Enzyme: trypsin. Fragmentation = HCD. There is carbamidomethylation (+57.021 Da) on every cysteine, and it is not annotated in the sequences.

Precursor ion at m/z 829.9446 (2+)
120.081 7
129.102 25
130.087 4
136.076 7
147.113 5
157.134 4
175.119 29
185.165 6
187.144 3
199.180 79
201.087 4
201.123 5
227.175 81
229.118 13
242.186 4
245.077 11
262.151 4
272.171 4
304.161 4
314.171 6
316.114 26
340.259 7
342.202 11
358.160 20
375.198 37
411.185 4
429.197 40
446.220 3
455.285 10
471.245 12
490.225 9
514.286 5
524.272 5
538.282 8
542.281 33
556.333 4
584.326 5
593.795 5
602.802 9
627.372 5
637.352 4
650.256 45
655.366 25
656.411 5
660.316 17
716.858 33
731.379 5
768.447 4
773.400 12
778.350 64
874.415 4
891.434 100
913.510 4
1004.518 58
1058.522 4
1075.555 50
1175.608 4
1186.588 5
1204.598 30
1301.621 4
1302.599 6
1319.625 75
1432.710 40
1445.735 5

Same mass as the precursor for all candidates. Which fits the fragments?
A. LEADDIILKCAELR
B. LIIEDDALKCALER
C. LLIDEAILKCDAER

C fits best. Tally of matched b and y ions: 4 for A, 12 for B and 24 for C.

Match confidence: 0.99
Peak annotations:
175.12: y1
304.16: y2
375.20: y3
490.23: y4
650.26: y5
778.35: y6
891.43: y7
446.22: y7^2+
1004.52: y8
1075.56: y9
538.28: y9^2+
1204.60: y10
602.80: y10^2+
1319.63: y11
660.32: y11^2+
1432.71: y12
716.86: y12^2+
773.40: y13^2+
227.18: b2
340.26: b3
455.29: b4
584.33: b5
655.37: b6
768.45: b7
874.42: y7-NH3
1058.52: y9-NH3
1186.59: y10-H2O
593.80: y10-H2O^2+
1301.62: y11-H2O
1302.60: y11-NH3
637.35: b6-H2O
199.18: a2
556.33: a5
627.37: a6
201.09: int(EA)
201.12: int(ID-CO)
229.12: int(ID)
242.19: int(LK)
245.08: int(DE)
314.17: int(EAI)
316.11: int(DEA)
342.20: int(LID)
358.16: int(IDE)
429.20: int(IDEA)
471.25: int(LIDE)